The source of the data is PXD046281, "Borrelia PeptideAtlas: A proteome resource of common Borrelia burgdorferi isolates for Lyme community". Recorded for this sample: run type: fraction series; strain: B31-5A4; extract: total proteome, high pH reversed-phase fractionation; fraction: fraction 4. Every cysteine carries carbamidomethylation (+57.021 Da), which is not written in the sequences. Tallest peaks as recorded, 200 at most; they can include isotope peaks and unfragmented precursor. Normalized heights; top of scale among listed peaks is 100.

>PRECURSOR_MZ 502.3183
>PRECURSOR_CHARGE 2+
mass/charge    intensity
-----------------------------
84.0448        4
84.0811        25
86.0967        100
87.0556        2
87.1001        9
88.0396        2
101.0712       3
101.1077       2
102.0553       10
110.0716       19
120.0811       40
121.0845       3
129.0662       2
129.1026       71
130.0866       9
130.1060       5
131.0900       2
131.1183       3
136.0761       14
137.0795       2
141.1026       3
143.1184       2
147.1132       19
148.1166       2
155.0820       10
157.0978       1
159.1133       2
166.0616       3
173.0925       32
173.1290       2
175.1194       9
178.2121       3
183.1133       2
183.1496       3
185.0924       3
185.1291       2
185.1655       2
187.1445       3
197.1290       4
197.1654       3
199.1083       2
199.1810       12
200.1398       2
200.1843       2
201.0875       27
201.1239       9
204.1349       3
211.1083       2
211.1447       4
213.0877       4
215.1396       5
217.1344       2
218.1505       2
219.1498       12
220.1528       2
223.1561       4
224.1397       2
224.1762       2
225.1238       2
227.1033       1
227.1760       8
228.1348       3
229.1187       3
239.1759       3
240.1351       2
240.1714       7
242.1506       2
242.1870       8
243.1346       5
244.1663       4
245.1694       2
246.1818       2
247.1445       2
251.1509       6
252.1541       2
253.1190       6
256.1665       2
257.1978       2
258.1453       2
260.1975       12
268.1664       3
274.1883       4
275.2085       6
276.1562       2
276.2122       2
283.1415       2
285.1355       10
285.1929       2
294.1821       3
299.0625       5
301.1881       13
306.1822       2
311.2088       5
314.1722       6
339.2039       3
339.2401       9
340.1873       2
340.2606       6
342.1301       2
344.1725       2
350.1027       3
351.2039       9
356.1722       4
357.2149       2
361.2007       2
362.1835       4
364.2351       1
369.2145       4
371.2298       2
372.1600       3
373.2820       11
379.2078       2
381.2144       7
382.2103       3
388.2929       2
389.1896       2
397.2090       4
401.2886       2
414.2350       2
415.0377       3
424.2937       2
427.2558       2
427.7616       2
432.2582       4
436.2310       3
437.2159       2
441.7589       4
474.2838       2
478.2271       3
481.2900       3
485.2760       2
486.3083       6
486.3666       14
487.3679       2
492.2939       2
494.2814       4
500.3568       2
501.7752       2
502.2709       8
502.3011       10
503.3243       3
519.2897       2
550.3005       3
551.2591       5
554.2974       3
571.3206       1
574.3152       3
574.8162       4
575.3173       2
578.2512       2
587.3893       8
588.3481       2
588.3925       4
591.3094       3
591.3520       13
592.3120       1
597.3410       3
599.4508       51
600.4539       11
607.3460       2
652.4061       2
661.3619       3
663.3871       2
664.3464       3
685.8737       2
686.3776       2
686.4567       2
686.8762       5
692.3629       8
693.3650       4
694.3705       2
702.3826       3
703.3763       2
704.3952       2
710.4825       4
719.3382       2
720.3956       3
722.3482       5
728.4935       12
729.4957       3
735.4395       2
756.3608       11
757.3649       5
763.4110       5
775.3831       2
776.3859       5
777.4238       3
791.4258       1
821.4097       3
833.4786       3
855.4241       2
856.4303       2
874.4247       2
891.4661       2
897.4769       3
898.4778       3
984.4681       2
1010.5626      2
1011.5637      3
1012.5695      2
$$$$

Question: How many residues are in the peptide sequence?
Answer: The peptide is 8 residues long.

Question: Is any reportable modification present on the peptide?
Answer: Yes: oxidation on M4.

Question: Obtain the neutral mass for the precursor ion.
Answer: It is 1002.622 Da, since (m/z − 1.00728) × 2 gives that value.

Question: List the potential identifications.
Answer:
- KINM[Oxidation]KILK	0.98

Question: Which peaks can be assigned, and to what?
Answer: {"84.08": "imm(K-NH3)", "86.10": "imm(L/I)", "87.06": "imm(N)", "87.10": "imm(L/I) iso1", "101.11": "a1+", "129.10": "y1-H2O+", "130.09": "y1-NH3+", "130.11": "y1-H2O+ iso1", "131.09": "y1-NH3+ iso1", "147.11": "y1+", "148.12": "y1+ iso1", "224.18": "b2-H2O+", "242.19": "b2+", "243.13": "b4-H2O++", "260.20": "y2+", "339.20": "b3-NH3+", "373.28": "y3+"}

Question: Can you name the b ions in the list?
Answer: b2.